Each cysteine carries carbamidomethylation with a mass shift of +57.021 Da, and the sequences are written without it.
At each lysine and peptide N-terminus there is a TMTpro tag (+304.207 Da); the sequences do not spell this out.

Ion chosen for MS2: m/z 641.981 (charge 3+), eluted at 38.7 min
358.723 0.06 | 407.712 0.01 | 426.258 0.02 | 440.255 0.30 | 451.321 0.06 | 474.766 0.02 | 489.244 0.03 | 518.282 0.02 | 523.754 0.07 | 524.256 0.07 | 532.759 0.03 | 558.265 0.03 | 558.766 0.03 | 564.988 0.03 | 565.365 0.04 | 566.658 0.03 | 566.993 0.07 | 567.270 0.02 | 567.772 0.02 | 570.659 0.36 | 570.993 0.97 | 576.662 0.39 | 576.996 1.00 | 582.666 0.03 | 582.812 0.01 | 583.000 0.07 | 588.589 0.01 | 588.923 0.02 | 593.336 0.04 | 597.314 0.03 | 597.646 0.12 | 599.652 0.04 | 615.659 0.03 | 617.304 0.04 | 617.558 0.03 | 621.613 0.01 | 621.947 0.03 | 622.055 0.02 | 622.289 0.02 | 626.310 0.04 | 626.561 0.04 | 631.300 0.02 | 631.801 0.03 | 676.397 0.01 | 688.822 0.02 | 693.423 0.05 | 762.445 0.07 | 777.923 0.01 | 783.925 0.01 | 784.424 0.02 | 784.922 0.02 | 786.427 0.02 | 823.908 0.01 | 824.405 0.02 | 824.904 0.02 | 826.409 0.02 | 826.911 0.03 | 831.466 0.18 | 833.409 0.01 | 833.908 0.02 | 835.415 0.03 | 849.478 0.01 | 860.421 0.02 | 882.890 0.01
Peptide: S(ph)RVSYSS(ph)QNK
Confidence: low, 50%
Close rivals: SRVS(ph)YSS(ph)QNK [very low, 35%]
Protein's organism: Plasmodium falciparum; Neutral mass: 1922.921 Da
Peak identities for the first candidate:
m/z 358.723: b4-H3PO4++
m/z 407.712: b4++
m/z 440.255: b5-H3PO4++
m/z 451.321: y1
m/z 489.244: b5++
m/z 523.754: b6-H2O++
m/z 524.256: b6-H2O++ isotope
m/z 532.759: b6++
m/z 565.365: y2
m/z 567.270: b7-H3PO4++
m/z 567.772: b7-H3PO4++ isotope
m/z 631.300: b8-H3PO4++
m/z 631.801: b8-H3PO4++ isotope
m/z 676.397: y3-NH3
m/z 693.423: y3
m/z 762.445: y4-H3PO4
m/z 849.478: y5-H3PO4
m/z 860.421: y4

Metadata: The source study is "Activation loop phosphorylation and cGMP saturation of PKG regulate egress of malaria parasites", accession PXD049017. Derived from Plasmodium falciparum 3D7. Enzymatic digestion was performed using trypsin. These are CID spectra acquired on Orbitrap Eclipse.